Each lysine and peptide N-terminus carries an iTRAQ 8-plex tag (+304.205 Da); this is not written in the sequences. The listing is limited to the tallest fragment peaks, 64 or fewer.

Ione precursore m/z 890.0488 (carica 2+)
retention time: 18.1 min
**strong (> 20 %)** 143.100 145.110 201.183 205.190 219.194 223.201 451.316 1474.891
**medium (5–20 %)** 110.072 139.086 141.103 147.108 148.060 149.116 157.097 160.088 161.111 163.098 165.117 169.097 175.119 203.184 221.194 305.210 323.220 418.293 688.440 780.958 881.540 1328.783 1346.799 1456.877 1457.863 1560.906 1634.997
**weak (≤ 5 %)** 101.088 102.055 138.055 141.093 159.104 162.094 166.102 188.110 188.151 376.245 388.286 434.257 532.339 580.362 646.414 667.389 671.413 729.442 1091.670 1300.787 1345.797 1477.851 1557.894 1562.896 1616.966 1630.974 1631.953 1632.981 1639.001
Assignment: LNRPLTLSEK, highly likely
Modified residues: only the fixed ones
Formula: C65[13C]14H139N21[15N]2O22
Monoisotopic mass: 1778.0875 Da
Cleavages seen: 7 of 9
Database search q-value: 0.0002
Measured neutral mass: 1778.083 Da
Assigned peaks:
m/z 451.316: y1
m/z 305.210: cleaved tag
m/z 418.293: b1
m/z 881.540: y5
m/z 1328.783: b9
m/z 688.440: b3
m/z 102.055: imm E
m/z 1091.670: y7
m/z 671.413: b3-NH3
m/z 667.389: y3
m/z 532.339: b2
m/z 1300.787: a9
m/z 580.362: y2

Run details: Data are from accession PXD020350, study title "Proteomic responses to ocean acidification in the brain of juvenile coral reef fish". The origin of the sample is Acanthochromis polyacanthus. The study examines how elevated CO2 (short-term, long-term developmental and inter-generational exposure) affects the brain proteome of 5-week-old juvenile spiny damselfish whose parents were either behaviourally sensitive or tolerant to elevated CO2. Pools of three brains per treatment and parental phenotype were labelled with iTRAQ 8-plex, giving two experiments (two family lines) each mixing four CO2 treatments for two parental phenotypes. Whole brain proteins from AllPrep flow-through, acetone precipitated, urea lysis, trypsin digestion, Sep-Pak desalting, iTRAQ 8-plex labelling of pooled samples, SCX fractionation into 15 fractions, nanoLC-MS/MS on Q Exactive HF, positive mode, top-10 HCD, three technical replicates. The sample: material: whole brain; time: juvenile, 5 weeks old; extract: protein, tryptic peptides, SCX fractionated; mixed channels: control and elevated CO2 (short-term, long-term, inter-generational) for sensitive and tolerant parental phenotypes. The peptides result from digestion with trypsin. Data acquired on Q Exactive HF.